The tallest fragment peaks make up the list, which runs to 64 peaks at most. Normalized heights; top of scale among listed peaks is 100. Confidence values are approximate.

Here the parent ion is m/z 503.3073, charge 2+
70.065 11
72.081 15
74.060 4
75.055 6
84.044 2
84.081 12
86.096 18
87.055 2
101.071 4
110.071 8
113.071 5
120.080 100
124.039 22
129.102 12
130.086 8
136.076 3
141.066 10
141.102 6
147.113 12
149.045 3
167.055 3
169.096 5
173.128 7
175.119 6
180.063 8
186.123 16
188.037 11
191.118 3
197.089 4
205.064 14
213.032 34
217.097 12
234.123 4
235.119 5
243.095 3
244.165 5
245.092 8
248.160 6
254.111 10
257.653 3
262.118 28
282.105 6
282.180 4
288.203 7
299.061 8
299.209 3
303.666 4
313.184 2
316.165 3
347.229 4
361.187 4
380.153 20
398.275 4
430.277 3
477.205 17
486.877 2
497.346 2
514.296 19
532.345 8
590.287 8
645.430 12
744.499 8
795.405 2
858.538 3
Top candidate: FNVLK[Carbamidomethyl]VTK 90%
PTMs: carbamidomethylation on K5
Calculated mass: 1004.6019 Da
Bonds covered: 7 of 7
Taxon: Homo sapiens
Stretches of unproven order: none
Ions assigned: 72.081 (imm V), 74.060 (imm T), 84.081 (imm K-NH3), 86.096 (imm L/I), 87.055 (imm N), 120.080 (imm F), 129.102 (y1-H2O), 130.086 (y1-NH3), 147.113 (y1), 234.123 (a2), 245.092 (b2-NH3), 248.160 (y2), 262.118 (b2), 347.229 (y3), 361.187 (b3), 398.275 (int. VLK[Carbamidomethyl]), 497.346 (int. VLK[Carbamidomethyl]V), 532.345 (y4), 645.430 (y5), 744.499 (y6), 858.538 (y7)

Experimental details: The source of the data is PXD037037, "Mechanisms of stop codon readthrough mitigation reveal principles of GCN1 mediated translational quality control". Organisms in this study: Caenorhabditis elegans and Homo sapiens. Protease used: trypsin. MS2 spectra: HCD, acquired on Q Exactive HF.